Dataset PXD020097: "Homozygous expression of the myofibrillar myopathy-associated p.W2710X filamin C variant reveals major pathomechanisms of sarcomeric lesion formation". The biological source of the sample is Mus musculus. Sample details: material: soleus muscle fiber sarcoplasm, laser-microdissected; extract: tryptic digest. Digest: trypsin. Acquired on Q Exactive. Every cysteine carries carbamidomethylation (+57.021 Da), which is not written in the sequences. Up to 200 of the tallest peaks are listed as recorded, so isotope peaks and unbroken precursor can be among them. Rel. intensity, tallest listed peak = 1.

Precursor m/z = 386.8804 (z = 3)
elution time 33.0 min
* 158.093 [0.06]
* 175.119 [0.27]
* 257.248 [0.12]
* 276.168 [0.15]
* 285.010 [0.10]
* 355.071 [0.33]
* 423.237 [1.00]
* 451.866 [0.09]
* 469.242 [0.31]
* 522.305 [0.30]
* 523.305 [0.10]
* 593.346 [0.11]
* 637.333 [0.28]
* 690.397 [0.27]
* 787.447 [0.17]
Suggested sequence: GDAKPPAVFTR - confident
Modifications: none
Molecular formula: C52H83N15O15
Precursor error: +0.1 ppm
Intensity explained: 83%
Measured neutral mass: 1157.619 Da
Stretches of unproven order: G1-K4
Ions assigned: y1-NH3 at 158.093, y1 at 175.119, y2 at 276.168, y3 at 423.237, b5 at 469.242, y4 at 522.305, y4+i at 523.305, y5 at 593.346, b7 at 637.333, y6 at 690.397, y7 at 787.447